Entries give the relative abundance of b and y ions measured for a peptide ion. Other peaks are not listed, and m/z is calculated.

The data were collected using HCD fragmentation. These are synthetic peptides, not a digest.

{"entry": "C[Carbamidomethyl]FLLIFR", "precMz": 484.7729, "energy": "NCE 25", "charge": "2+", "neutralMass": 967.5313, "moz": [661.440, 548.355, 308.106, 435.271, 421.190, 322.187, 808.508, 175.119, 534.274, 331.223, 647.359], "RelativeIntensity": [100, 60, 48, 36, 30, 16, 13, 6, 6, 1, 1], "assignment": ["y5", "y4", "b2", "y3", "b3", "y2", "y6", "y1", "b4", "y5 2+", "b5"]}

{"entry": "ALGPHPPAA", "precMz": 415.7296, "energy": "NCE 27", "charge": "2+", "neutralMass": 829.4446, "moz": [646.331, 355.198, 185.128, 492.257, 741.404, 589.309, 380.211, 759.415, 161.092, 670.367, 242.150, 258.145, 323.669, 371.206, 476.262, 335.687, 295.158], "RelativeIntensity": [100, 48, 31, 14, 12, 9, 7, 7, 6, 6, 4, 4, 4, 4, 4, 2, 1], "assignment": ["y7", "y4", "b2", "y5", "b8", "y6", "y8 2+", "y8", "y2", "b7", "b3", "y3", "y7 2+", "b8 2+", "b5", "b7 2+", "y6 2+"]}

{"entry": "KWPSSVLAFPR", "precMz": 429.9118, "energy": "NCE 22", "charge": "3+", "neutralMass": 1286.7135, "moz": [490.277, 685.367, 603.361, 419.240, 586.298, 302.184, 272.172, 798.451, 399.729, 175.119, 245.642, 343.187, 869.488, 435.248, 210.124, 315.182, 499.266, 351.719, 580.317], "RelativeIntensity": [100, 66, 52, 49, 28, 17, 14, 10, 7, 4, 4, 4, 4, 3, 2, 2, 2, 1, 1], "assignment": ["y4", "b6", "y5", "y3", "b5", "y5 2+", "y2", "b7", "b7 2+", "y1", "y4 2+", "b6 2+", "b8", "b8 2+", "y3 2+", "b2", "b4", "y6 2+", "y10 2+"]}

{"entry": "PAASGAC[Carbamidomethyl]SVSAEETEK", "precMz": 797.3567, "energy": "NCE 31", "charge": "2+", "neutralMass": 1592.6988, "moz": [169.097, 793.357, 240.134, 1139.489, 1354.579, 1267.547, 979.458, 1425.616, 327.166, 1210.526, 455.225, 892.426, 377.203, 506.246, 706.325, 615.255, 635.288, 384.188, 1496.653, 147.113, 713.312, 801.356, 276.155, 702.288, 570.248, 1088.468, 677.793, 748.830, 888.388, 1217.510, 959.425, 1318.558, 1447.601], "RelativeIntensity": [100, 97, 90, 85, 70, 68, 57, 52, 36, 32, 30, 30, 28, 26, 24, 21, 21, 19, 18, 17, 16, 13, 12, 11, 10, 8, 7, 7, 7, 7, 5, 3, 3], "assignment": ["b2", "y7", "b3", "y10", "y13", "y12", "y9", "y14", "b4", "y11", "b6", "y8", "y3", "y4", "y6", "b7", "y5", "b5", "y15", "y1", "y14 2+", "b9", "y2", "b8", "y10 2+", "b12", "y13 2+", "y15 2+", "b10", "b13", "b11", "b14", "b15"]}

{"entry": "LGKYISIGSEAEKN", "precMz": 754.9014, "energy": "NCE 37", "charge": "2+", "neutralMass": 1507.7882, "moz": [462.271, 261.156, 299.208, 934.448, 734.332, 575.355, 461.235, 1047.532, 390.198, 662.387, 847.416, 1210.595, 171.113, 677.310, 133.061, 590.278, 775.471, 832.493, 1119.604], "RelativeIntensity": [100, 53, 33, 30, 26, 23, 14, 14, 12, 11, 10, 9, 7, 6, 5, 5, 3, 1, 1], "assignment": ["b4", "y2", "b3", "y9", "y7", "b5", "y4", "y10", "y3", "b6", "y8", "y11", "b2", "y6", "y1", "y5", "b7", "b8", "b11"]}

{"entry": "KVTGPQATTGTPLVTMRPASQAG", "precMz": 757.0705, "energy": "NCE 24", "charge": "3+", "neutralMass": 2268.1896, "moz": [614.329, 870.477, 918.446, 1042.553, 1062.068, 530.257, 626.848, 676.383, 1017.515, 147.076, 521.780, 570.306, 686.358, 726.906, 817.398, 1227.651, 954.522], "RelativeIntensity": [100, 100, 86, 71, 71, 57, 57, 43, 43, 29, 29, 29, 29, 29, 29, 29, 14], "assignment": ["y12 2+", "b17 2+", "y9", "b11", "b21 2+", "y6", "b13 2+", "b14 2+", "y10", "y2", "b11 2+", "b12 2+", "y7", "b15 2+", "y8", "y12", "b19 2+"]}

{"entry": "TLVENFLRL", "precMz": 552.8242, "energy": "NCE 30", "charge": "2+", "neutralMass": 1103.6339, "moz": [890.509, 215.139, 791.441, 662.398, 548.355, 288.203, 314.207, 401.287, 445.758, 704.361, 1003.594, 443.250], "RelativeIntensity": [100, 69, 66, 30, 10, 9, 8, 8, 5, 3, 3, 2], "assignment": ["y7", "b2", "y6", "y5", "y4", "y2", "b3", "y3", "y7 2+", "b6", "y8", "b4"]}

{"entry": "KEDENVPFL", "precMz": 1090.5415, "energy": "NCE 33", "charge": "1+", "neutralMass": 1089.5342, "moz": [715.326, 376.223, 616.257, 373.172, 502.214, 812.378, 258.145, 279.170, 959.447], "RelativeIntensity": [100, 29, 25, 17, 14, 9, 8, 6, 6], "assignment": ["b6", "y3", "b5", "b3", "b4", "b7", "b2", "y2", "b8"]}